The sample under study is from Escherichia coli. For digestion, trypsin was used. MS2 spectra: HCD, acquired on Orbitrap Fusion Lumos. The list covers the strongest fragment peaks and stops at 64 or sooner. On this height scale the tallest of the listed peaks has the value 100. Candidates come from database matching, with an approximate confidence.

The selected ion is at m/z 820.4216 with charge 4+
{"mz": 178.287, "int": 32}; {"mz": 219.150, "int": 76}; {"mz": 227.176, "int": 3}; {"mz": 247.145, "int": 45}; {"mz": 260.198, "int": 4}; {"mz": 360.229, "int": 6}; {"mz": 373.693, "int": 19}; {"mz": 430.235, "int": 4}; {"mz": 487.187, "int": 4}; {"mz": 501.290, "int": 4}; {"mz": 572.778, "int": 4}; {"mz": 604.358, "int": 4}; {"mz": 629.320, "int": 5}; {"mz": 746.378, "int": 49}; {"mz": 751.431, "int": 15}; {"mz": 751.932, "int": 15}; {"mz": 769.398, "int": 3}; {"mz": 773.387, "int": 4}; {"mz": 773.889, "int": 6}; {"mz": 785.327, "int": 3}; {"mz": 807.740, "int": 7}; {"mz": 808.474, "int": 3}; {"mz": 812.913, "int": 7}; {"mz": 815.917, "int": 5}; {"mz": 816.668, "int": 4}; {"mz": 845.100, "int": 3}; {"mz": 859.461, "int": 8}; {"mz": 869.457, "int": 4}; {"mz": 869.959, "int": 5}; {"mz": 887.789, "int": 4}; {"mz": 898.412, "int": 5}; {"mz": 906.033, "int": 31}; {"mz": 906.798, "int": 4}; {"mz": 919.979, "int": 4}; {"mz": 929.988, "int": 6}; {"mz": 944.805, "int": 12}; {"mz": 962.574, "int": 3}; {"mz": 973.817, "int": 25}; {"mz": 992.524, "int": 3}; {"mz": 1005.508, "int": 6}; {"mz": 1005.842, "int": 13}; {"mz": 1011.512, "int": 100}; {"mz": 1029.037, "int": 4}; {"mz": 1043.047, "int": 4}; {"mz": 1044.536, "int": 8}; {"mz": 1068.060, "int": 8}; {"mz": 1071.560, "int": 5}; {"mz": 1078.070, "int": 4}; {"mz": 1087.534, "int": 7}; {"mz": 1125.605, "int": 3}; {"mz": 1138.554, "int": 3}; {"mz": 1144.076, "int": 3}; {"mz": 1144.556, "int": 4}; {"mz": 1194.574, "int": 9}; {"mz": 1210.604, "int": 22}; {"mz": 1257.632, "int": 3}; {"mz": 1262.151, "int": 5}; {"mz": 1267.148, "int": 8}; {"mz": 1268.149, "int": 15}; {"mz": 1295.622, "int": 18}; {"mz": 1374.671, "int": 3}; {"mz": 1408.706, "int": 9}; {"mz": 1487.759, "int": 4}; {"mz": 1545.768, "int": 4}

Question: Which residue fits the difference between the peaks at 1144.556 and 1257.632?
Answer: They sit 113.076 apart, and that matches leucine or isoleucine (L/I) (residue mass 113.084).

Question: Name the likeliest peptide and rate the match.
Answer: FVLSN[Deamidated]GHGSMLIYSLLHLTGYDLPMEELK
Chance of being right: 0.90

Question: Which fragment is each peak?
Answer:
y2: 260.198
y6: 746.378
y6²⁺: 373.693
y7: 859.461
y7²⁺: 430.235
y10: 1194.574
y11: 1295.622
y12: 1408.706
y13: 1545.768
y13²⁺: 773.387
y16²⁺: 929.988
y17²⁺: 1011.512
y18²⁺: 1068.060
y22²⁺: 1262.151
y25³⁺: 944.805
y26³⁺: 973.817
y28³⁺: 1044.536
b2: 247.145
b3: 360.229
b11: 1144.556
b11²⁺: 572.778
b12: 1257.632
b12²⁺: 629.320
b18²⁺: 992.524
b19²⁺: 1043.047
b20²⁺: 1071.560
b22²⁺: 1210.604
b23²⁺: 1267.148
b23³⁺: 845.100
b21-H2O²⁺: 1144.076
a2: 219.150
precursor-H2O⁴⁺: 815.917
internal LI: 227.176
internal PMEE: 487.187
y13²⁺ M+1: 773.889

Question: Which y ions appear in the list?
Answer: y2, y6, y7, y10, y11, y12, y13, y16, y17, y18, y22, y25, y26 and y28.

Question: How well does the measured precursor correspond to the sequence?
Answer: Theory gives m/z 820.4174; the error is then +5.2 ppm.